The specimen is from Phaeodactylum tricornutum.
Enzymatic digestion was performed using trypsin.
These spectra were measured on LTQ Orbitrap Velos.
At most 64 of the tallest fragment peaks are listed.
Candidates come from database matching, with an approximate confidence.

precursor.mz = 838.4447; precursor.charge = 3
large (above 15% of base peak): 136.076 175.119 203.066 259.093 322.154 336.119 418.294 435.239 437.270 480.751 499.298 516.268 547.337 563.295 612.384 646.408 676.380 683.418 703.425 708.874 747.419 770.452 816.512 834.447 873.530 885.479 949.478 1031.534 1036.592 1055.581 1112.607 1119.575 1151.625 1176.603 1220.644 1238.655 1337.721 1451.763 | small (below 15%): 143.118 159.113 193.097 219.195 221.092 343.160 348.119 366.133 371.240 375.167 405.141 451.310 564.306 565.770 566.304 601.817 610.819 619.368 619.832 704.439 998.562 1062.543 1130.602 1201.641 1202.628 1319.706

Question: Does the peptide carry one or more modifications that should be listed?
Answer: Modified: yes (an iTRAQ 8-plex tag on the N-terminus and oxidation on M20).

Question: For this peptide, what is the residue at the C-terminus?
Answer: Arginine (R)

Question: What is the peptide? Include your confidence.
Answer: [iTRAQ8plex]-LEVGLGYDSVGGLDSAIQLM[Oxidation]R
Probability: 99%

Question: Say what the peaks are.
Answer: 136.076: imm. Y; 175.119: y1; 193.097: internal GY-CO; 203.066: internal DS; 221.092: internal GY; 322.154: y2; 336.119: internal GYD; 343.160: internal GGLD; 371.240: y3-CH4SO; 418.294: b1; 435.239: y3; 499.298: y4-CH4SO; 547.337: b2; 563.295: y4; 612.384: y5-CH4SO; 646.408: b3; 676.380: y5; 683.418: y6-CH4SO; 703.425: b4; 747.419: y6; 770.452: y7-CH4SO; 816.512: b5; 834.447: y7; 873.530: b6; 885.479: y8-CH4SO; 949.478: y8; 998.562: y9-CH4SO; 1036.592: b7; 1055.581: y10-CH4SO; 1062.543: y9; 1112.607: y11-CH4SO; 1119.575: y10; 1151.625: b8; 1176.603: y11; 1220.644: b9-H2O; 1238.655: b9; 1319.706: b10-H2O; 1337.721: b10; 1451.763: b12

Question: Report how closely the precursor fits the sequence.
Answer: Theoretical m/z = 838.4456, thus error = -1.1 ppm.

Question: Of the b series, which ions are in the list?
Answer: b1, b2, b3, b4, b5, b6, b7, b8, b9, b10 and b12.